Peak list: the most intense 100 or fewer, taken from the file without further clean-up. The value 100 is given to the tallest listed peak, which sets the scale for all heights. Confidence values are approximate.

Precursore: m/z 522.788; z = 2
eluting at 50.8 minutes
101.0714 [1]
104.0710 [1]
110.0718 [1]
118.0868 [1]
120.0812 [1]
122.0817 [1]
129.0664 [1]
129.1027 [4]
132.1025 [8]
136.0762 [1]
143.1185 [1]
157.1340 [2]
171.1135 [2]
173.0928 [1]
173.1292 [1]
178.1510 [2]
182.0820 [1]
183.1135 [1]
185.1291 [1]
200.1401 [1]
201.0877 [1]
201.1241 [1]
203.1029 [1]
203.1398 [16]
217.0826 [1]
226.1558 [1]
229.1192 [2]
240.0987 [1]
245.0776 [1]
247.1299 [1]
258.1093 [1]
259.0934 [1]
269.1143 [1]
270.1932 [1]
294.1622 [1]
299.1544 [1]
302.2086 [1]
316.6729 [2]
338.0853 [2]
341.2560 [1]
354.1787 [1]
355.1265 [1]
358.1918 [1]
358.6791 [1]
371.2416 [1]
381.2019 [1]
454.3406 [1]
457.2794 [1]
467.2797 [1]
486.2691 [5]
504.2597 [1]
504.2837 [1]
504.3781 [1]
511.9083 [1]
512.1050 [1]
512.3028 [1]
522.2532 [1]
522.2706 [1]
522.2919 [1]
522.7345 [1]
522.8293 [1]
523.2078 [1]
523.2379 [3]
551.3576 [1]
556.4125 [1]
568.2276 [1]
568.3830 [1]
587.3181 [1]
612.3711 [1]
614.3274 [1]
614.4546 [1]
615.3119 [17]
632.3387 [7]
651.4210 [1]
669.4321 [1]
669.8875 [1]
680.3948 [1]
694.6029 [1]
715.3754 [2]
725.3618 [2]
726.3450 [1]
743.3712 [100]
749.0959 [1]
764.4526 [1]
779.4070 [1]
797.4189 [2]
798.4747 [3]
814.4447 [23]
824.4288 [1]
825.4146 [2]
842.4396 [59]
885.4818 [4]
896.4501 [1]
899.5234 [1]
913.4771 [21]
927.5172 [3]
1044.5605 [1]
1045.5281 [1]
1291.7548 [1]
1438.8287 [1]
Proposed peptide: RLTDEQVAL (confident, 99%)
Theoretical neutral mass: 1043.5611 Da; Backbone bonds with an ion: 7 of 8; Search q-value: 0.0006; Taxon: Homo sapiens
Fragment matches:
* 132.1025 = y1+
* 203.1398 = y2+
* 302.2086 = y3+
* 270.1932 = b2+
* 371.2416 = b3+
* 486.2691 = b4+
* 615.3119 = b5+
* 743.3712 = b6+
* 842.4396 = b7+
* 913.4771 = b8+
* 185.1291 = y2-H2O+
* 299.1544 = b5-H2O++
* 725.3618 = b6-H2O+
* 726.3450 = b6-NH3+
* 824.4288 = b7-H2O+
* 825.4146 = b7-NH3+
* 896.4501 = b8-NH3+
* 587.3181 = a5+
* 715.3754 = a6+
* 814.4447 = a7+
* 885.4818 = a8+
* 143.1185 = int. VA-CO
* 171.1135 = int. VA
* 217.0826 = int. TD
* 240.0987 = int. EQ-H2O
* 245.0776 = int. DE
* 258.1093 = int. EQ
* 101.0714 = imm(Q)

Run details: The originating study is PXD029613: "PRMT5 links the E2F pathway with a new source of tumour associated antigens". organism=Homo sapiens. Experimental condition: strain: HCT116; material: colon cancer cells. The samples were not digested with a protease. Instrument | Orbitrap Fusion Lumos.